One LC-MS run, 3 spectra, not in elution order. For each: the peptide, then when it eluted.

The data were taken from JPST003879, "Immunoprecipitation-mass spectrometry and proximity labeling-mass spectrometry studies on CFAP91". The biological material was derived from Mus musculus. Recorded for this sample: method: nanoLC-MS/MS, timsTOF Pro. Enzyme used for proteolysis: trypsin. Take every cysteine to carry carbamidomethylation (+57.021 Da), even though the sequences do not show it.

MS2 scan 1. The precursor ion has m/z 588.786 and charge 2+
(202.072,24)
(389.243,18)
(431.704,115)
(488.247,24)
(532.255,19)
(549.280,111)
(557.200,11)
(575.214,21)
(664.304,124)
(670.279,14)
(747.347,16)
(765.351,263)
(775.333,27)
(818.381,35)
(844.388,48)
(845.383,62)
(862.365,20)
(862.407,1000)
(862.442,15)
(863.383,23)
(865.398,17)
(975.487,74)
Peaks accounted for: y3 389.243 | y4 549.280 | y5 664.304 | y6 765.351 | y7 862.407 | y7^2 431.704 | y8 975.487 | y8^2 488.247 | y4-17 532.255 | y6-18 747.347 | y7-18 844.388 | y7-17 845.383
Best candidate: SNLPTDCTLR (confident, 99%)
RT: 6.5 min

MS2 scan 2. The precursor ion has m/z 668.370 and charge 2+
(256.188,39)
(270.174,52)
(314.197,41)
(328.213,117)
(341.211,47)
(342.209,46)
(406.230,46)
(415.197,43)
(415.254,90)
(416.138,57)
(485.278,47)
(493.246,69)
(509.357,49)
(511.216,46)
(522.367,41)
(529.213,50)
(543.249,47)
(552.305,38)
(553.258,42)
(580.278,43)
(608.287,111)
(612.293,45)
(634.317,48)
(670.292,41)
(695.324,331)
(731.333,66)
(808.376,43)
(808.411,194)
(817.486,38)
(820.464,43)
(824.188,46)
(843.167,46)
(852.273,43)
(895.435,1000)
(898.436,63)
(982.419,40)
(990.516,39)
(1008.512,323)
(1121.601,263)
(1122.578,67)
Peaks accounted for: y4 406.230 | y6 608.287 | y7 695.324 | y8 808.411 | y9 895.435 | y10 1008.512 | y11 1121.601 | y10-18 990.516 | y11-18^2 552.305
Best candidate: TLLISLSDSGTTK (confident, 99%)
RT: 11.8 min

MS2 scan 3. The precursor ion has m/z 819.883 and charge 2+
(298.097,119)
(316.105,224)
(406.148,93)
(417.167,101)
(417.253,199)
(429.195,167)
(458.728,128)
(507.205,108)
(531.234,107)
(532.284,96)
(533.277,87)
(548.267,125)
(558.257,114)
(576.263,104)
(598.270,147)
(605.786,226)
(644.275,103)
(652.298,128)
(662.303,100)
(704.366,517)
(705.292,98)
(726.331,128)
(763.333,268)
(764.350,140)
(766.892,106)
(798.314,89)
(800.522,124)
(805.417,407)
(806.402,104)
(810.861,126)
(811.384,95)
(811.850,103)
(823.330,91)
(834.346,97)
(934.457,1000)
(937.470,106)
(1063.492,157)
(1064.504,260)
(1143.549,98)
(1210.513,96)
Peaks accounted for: y3 417.253 | y4 532.284 | y6 704.366 | y7 805.417 | y8 934.457 | y9 1063.492 | y10^2 605.786 | y13^2 763.333 | b4 429.195 | b5 576.263 | b6 705.292 | b7 834.346 | y8-18^2 458.728 | b5-18 558.257 | a5 548.267 | prec-18^2 810.861 | int FEET 507.205
Best candidate: LGEEFEETTADNRK (confident, 99%)
RT: 6.0 min